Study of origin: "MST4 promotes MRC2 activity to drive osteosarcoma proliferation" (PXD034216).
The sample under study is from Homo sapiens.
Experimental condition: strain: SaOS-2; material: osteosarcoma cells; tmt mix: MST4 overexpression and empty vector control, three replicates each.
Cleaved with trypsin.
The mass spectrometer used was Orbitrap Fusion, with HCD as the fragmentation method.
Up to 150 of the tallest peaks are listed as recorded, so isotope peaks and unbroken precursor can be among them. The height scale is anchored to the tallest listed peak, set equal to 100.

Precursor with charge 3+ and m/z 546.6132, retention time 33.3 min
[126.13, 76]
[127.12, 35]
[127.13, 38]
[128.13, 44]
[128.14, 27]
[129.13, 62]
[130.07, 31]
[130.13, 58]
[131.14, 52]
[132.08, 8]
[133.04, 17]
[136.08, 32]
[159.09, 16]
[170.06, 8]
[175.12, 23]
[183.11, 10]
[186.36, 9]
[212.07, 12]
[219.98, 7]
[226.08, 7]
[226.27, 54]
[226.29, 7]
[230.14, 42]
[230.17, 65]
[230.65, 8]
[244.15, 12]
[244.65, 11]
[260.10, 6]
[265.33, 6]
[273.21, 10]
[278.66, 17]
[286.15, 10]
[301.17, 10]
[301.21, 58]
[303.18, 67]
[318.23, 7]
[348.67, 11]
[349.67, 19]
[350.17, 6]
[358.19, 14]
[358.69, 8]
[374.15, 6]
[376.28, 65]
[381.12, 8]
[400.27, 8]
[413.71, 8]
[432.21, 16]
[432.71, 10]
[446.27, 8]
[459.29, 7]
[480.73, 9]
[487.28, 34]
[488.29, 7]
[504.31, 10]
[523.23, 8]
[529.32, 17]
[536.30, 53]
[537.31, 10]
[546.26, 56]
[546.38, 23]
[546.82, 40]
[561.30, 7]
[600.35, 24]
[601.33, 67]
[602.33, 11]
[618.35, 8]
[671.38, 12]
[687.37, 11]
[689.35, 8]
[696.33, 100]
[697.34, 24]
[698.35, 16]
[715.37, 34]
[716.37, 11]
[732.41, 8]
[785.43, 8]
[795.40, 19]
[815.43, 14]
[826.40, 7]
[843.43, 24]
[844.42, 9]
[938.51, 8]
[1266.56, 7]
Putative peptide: [+229.1629]-AWNNQVC[+57.0215]C[+57.0215]K[+229.1629]
Assignment confidence: firm, 99%
Calculated monoisotopic mass: 1636.8220 Da
Bond coverage: 8 of 8
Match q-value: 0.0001
Source protein: Host cell factor 1 (HCFC1, P51610)
Protein positions: 346-354
Observed mass: 1636.818 Da
Ion assignments: tag reporter 126.13 | tag reporter 127.12 | tag reporter 127.13 | tag reporter 128.13 | tag reporter 128.14 | tag reporter 129.13 | tag reporter 130.13 | tag reporter 131.14 | imm C(cam) 133.04 | imm W 159.09 | VC[+57.0215] internal 260.10 | a1 273.21 | b1 301.21 | y3 2+ 348.67 | y1 376.28 | a2 459.29 | b2 487.28 | b2 iso1 488.29 | y2 536.30 | y2 iso1 537.31 | b3 601.33 | a4 687.37 | y3 696.33 | y3 iso1 697.34 | y3 iso2 698.35 | b4 715.37 | y4 795.40 | a5 815.43 | b5-NH3 826.40 | b5 843.43 | b5 iso1 844.42